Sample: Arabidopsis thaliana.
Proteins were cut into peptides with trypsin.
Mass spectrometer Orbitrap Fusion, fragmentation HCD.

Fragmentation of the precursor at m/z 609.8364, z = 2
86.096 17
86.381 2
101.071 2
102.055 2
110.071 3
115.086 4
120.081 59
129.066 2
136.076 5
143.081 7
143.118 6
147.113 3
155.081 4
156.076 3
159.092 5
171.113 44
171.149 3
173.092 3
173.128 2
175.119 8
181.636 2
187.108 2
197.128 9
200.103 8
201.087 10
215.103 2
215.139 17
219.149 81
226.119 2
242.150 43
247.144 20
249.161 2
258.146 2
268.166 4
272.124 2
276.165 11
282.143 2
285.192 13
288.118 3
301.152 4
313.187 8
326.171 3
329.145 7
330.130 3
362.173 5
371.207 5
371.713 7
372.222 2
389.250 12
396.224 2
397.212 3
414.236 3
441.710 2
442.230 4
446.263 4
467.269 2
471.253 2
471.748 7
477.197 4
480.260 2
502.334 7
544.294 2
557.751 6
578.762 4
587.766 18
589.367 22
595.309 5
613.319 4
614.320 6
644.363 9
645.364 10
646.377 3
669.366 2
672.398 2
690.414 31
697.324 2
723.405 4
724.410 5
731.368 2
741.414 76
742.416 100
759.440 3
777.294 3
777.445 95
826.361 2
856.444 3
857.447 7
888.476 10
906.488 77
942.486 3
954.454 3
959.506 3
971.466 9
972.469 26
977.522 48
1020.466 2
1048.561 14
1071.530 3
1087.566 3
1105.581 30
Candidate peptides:
- LGAAESTSLITR, probability 0.99
Elemental formula: C51H91N15O19
Precursor mass error: -2.7 ppm
Bonds covered: 11 of 11
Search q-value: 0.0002
Precursor neutral mass: 1217.658 Da
Identified fragments: 86.10 is imm(L/I) | 101.07 is internal-GA-CO | 102.06 is imm(E) | 115.09 is internal-AA-CO | 129.07 is internal-GA | 143.08 is internal-AA | 143.12 is a2 | 171.11 is b2 | 173.09 is internal-AE-CO | 175.12 is y1 | 197.13 is internal-IT-H2O | 200.10 is internal-GAA | 201.09 is internal-AE | 215.14 is internal-IT | 242.15 is b3 | 272.12 is internal-AAE | 276.17 is y2 | 285.19 is a4 | 288.12 is internal-AES | 313.19 is b4 | 329.15 is internal-GAAE | 372.22 is y3-NH3 | 389.25 is y3 | 414.24 is a5 | 442.23 is b5 | 480.26 is y9-H2O++ | 502.33 is y4 | 544.29 is y11-H2O++ | 589.37 is y5 | 672.40 is y6-H2O | 690.41 is y6 | 759.44 is y7-H2O | 777.45 is y7 | 888.48 is y8-H2O | 906.49 is y8 | 959.51 is y9-H2O | 977.52 is y9 | 1048.56 is y10 | 1087.57 is y11-H2O | 1105.58 is y11